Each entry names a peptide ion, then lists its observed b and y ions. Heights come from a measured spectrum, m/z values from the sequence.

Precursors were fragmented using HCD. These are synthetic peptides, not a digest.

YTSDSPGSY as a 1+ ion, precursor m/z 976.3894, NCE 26
265.12 3 b2
269.11 3 y2
326.13 2 y3
423.19 100 y4
467.18 2 b4
510.22 15 y5
554.21 9 b5
651.26 2 b6
708.28 3 b7
712.28 4 y7
795.32 10 b8
813.33 2 y8

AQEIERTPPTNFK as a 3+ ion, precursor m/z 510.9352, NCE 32
147.11 11 y1
200.10 27 b2
294.18 15 y2
329.15 5 b3
352.19 5 y6^2
408.22 6 y3
480.77 7 y8^2
509.27 3 y4
545.29 12 y9^2
601.83 30 y10^2
606.32 15 y5
666.35 100 y11^2
703.38 20 y6
727.37 1 b6
730.38 8 y12^2
804.43 3 y7
828.42 2 b7
925.47 2 b8
960.53 1 y8
1089.57 2 y9

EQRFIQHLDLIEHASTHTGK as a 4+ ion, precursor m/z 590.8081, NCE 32
147.11 47 y1
204.13 30 y2
305.18 37 y3
419.71 14 y8^2
470.24 53 b7^2
520.27 26 y14^3
526.79 35 b8^2
540.78 12 y10^2
553.96 56 b13^3
561.28 9 b4
577.64 9 b14^3
584.30 100 b9^2
597.32 14 y11^2
630.32 70 y6
640.84 77 b10^2
654.83 26 y12^2
674.36 26 b5
697.38 40 b11^2
701.36 63 y7
711.37 23 y13^2
761.90 88 b12^2
779.90 14 y14^2
802.42 77 b6
838.42 26 y8
939.48 9 b7
967.46 9 y9

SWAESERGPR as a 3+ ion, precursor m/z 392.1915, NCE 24
243.15 1 y4^2
274.12 7 b2
351.19 4 y6^2
415.71 6 y7^2
451.23 100 y8^2
544.27 7 y9^2

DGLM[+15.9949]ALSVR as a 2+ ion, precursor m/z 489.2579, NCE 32
173.06 7 b2
175.12 13 y1
274.19 5 y2
286.14 28 b3
346.69 10 y6^2
361.22 37 y3
403.23 5 y7^2
433.18 8 b4
474.30 42 y4
504.21 3 b5
545.34 100 y5
692.38 53 y6
805.46 2 y7

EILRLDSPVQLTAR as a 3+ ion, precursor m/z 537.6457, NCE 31
175.12 10 y1
230.65 2 y4^2
243.13 3 b2
246.16 6 y2
294.68 3 y5^2
347.20 30 y3
392.74 11 y7^2
414.23 4 b7^2
436.25 2 y8^2
460.29 53 y4
462.76 10 b8^2
576.32 1 b10^2
588.35 100 y5
628.36 4 y11^2
684.90 20 y12^2
687.41 13 y6
740.43 7 b6
741.44 4 y13^2
784.47 5 y7
827.46 35 b7
871.50 2 y8
1023.58 9 b9
1151.64 2 b10

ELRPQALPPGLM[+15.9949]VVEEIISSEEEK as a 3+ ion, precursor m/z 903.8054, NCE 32
147.11 5 y1
276.16 6 y2
348.20 2 b6^2
399.24 7 b3
404.74 3 b7^2
405.20 4 y3
453.26 4 b8^2
530.30 5 b10^2
534.24 5 y4
586.84 21 b11^2
621.27 15 y5
660.36 39 b12^2
695.38 11 b6
708.30 36 y6
709.89 15 b13^2
759.43 13 b14^2
808.47 100 b7
821.39 33 y7
823.95 9 b15^2
888.47 11 b16^2
905.52 5 b8
934.47 18 y8
945.01 8 b17^2
951.47 27 y17^2
1001.56 5 b18^2
1059.59 15 b10
1063.52 19 y9
1172.68 19 b11
1192.56 39 y10
1291.63 26 y11
1319.71 8 b12
1390.69 11 y12
1418.78 3 b13
1537.73 2 y13

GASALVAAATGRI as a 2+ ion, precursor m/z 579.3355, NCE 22
129.07 2 b2
132.10 1 y1
216.10 5 b3
287.14 19 b4
288.20 3 y2
345.22 22 y3
400.22 49 b5
436.27 3 y9^2
446.27 30 y4
471.79 1 y10^2
499.29 47 b6
513.79 21 b12^2
515.31 3 y11^2
517.31 42 y5
570.32 46 b7
588.35 59 y6
641.36 20 b8
659.38 100 y7
712.40 10 b9
758.45 62 y8
813.45 6 b10
871.54 16 y9
942.57 3 y10
1026.57 1 b12
1029.61 1 y11

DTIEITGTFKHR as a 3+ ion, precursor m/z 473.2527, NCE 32
175.12 64 y1
217.08 28 b2
312.18 23 y2
344.70 9 y5^2
373.21 18 y6^2
423.73 70 y7^2
440.27 19 y3
480.27 41 y8^2
544.80 47 y9^2
587.34 25 y4
601.34 26 y10^2
688.39 7 y5
745.41 65 y6
846.46 100 y7
959.54 16 y8
1088.58 5 y9

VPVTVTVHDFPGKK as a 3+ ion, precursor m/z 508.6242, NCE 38
147.11 67 y1
197.13 100 b2
275.21 15 y2
296.20 3 b3
332.23 12 y3
397.24 12 b4
414.72 61 y7^2
429.28 93 y4
464.26 15 y8^2
474.76 1 b9^2
514.78 39 y9^2
564.31 22 y10^2
576.35 50 y5
614.84 65 y11^2
625.33 1 b12^2
664.37 24 y12^2
691.38 38 y6
712.90 5 y13^2
828.44 57 y7
927.50 21 y8
1028.55 41 y9
1127.62 13 y10
1228.67 14 y11

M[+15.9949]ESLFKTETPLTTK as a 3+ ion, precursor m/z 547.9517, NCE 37
147.11 40 y1
175.11 3 y3^2
248.16 42 y2
277.09 32 b2
280.18 27 y5^2
330.70 2 y6^2
349.21 59 y3
364.12 13 b3
445.75 2 y8^2
462.29 18 y4
477.20 3 b4
509.79 12 y9^2
559.34 100 y5
583.33 6 y10^2
624.27 2 b5
639.87 1 y11^2
660.39 33 y6
683.38 4 y12^2
747.91 1 y13^2
752.36 1 b6
789.44 21 y7
890.48 39 y8
1018.58 10 y9
1165.65 3 y10

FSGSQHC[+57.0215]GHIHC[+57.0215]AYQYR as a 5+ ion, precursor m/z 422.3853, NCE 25
169.59 3 y2^2
175.12 23 y1
235.11 23 b2
292.13 3 b3
315.16 4 y4^2
338.18 93 y2
416.85 11 b11^3
430.69 5 y6^2
466.24 100 y3
470.19 32 b12^3
488.88 2 y11^3
493.87 19 b13^3
499.22 6 y7^2
534.57 13 y12^3
555.76 2 y8^2
556.24 4 b10^2
606.26 13 y14^3
624.77 17 b11^2
625.27 30 y15^3
629.30 31 y4
644.28 3 b6
700.34 6 y5
704.79 15 b12^2
732.82 3 y11^2
740.30 18 b13^2
801.35 5 y12^2
860.37 5 y6

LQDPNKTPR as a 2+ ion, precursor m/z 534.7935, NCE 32
242.15 30 b2
272.17 9 y2
356.71 39 y6^2
357.18 20 b3
373.22 10 y3
414.22 25 y7^2
478.25 18 y8^2
501.31 4 y4
615.36 5 y5
712.41 100 y6
797.42 3 b7
827.44 56 y7
955.50 5 y8